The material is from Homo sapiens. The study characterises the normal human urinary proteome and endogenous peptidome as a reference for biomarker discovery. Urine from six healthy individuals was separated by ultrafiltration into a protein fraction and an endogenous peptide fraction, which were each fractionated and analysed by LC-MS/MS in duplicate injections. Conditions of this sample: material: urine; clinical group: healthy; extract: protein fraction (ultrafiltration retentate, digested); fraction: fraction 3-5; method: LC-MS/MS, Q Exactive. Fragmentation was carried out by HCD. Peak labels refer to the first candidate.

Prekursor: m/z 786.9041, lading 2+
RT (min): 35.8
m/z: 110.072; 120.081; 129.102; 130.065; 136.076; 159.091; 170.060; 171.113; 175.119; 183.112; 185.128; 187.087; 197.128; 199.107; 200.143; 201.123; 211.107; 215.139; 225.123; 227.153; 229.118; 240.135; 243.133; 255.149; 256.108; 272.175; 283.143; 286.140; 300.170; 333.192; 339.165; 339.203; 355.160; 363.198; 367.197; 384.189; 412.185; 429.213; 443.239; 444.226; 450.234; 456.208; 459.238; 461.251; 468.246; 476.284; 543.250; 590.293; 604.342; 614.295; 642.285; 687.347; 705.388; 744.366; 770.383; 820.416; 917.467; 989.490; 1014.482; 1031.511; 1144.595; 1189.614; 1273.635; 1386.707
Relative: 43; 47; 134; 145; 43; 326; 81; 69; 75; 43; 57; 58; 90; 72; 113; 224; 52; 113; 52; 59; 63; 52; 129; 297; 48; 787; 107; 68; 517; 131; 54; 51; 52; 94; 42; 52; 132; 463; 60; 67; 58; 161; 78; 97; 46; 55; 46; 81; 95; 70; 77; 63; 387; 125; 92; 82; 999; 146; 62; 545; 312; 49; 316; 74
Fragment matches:
175.119 → y1
363.198 → y3
476.284 → y4
604.342 → y6
705.388 → y7
820.416 → y8
917.467 → y9
459.238 → y9++
1031.511 → y10
1144.595 → y11
1273.635 → y12
300.170 → b2
429.213 → b3
450.234 → y9-H2O++
1014.482 → y10-NH3
272.175 → a2
183.112 → internal IS-H2O
185.128 → internal AI
201.123 → internal IS
215.139 → internal LE-CO
225.123 → internal LE-H2O
243.133 → internal LE
159.091 → imm(W)
Best candidate: WLEINPDTGAISTR
ID confidence: secure
Elemental formula: C69H109N19O23; Explained intensity: 63%; Bond coverage: 10 of 13; Organism: Homo sapiens; Neutral mass: 1571.794 Da; Residues the ladder does not order: W1-L2, G9-A10, S12-T13